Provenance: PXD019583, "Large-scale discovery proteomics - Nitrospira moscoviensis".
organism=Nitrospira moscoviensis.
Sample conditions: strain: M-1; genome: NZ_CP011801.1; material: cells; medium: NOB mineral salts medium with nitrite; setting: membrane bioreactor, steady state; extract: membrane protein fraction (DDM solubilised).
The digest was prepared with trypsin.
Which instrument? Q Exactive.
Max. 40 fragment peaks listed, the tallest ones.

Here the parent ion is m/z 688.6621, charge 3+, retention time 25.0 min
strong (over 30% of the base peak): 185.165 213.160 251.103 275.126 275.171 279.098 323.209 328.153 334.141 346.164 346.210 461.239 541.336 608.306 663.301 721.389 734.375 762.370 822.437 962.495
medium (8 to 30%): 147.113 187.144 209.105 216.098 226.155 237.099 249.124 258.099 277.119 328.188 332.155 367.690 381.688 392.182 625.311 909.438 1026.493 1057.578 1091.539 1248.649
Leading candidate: HHAPYGVFEGM[+15.9949]TIFDAGAK
Reliability: 0.99
Close rivals: none in contention
Modified residues: oxidation on M11
Molecular formula: C94H134N24O27S
Monoisotopic mass: 2062.9571 Da
Error: +3.6 ppm
Share of listed intensity explained: 65%
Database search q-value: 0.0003
Neutral mass: 2062.964 Da
Residues the ladder does not order: P4-G6, G10-M11, G17-A18
Peak annotations: y1 = 147.113; HA internal = 209.105; FE-CO internal = 249.124; b2 = 275.126; y3 = 275.171; FE internal = 277.119; b3-H2O = 328.153; b6²⁺ = 332.155; FEG internal = 334.141; b3 = 346.164; y4 = 346.210; b7²⁺ = 381.688; y5 = 461.239; y6 = 608.306; b6 = 663.301; y7 = 721.389; a7 = 734.375; b7 = 762.370; y8 = 822.437; b8 = 909.438; y10-CH4SO = 962.495; y10 = 1026.493; y11-CH4SO = 1091.539